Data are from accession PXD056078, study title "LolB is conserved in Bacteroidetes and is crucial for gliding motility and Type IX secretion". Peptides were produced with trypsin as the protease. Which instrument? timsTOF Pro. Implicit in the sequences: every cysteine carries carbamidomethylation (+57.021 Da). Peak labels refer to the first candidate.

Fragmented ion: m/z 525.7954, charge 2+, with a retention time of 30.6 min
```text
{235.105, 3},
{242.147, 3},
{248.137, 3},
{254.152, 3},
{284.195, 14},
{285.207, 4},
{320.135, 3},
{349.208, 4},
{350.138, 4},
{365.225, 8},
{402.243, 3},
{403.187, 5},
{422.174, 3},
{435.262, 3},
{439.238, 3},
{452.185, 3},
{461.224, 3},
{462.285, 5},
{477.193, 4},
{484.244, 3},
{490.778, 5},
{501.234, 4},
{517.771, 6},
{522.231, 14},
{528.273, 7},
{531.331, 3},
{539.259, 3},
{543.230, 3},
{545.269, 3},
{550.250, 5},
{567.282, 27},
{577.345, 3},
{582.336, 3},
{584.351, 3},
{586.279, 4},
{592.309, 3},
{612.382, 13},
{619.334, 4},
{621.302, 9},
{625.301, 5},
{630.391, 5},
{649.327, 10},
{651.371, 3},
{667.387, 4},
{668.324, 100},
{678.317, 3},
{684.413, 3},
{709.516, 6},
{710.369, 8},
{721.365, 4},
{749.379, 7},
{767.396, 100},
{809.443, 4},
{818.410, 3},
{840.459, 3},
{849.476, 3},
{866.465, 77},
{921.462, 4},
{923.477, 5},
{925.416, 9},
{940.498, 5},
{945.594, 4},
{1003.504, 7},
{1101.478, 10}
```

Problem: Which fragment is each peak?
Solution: y3 = 365.225, y5 = 567.282, y6 = 668.324, y7 = 767.396, y8 = 866.465, b3 = 284.195, y5-NH3 = 550.250, y7-H2O = 749.379, int SDF = 350.138, int VTSD = 403.187

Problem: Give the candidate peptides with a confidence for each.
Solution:
* AIVVTSDFAK, 99%

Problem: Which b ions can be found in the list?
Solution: b3.

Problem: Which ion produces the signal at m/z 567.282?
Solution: That's y5 at m/z 567.282, in other words the last 5 residues (SDFAK), charge 1+.

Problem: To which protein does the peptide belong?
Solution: Hydroxymethylglutaryl-CoA synthase (SAMN05444388_109141, A0A1M5S6V0), residues 141 to 150.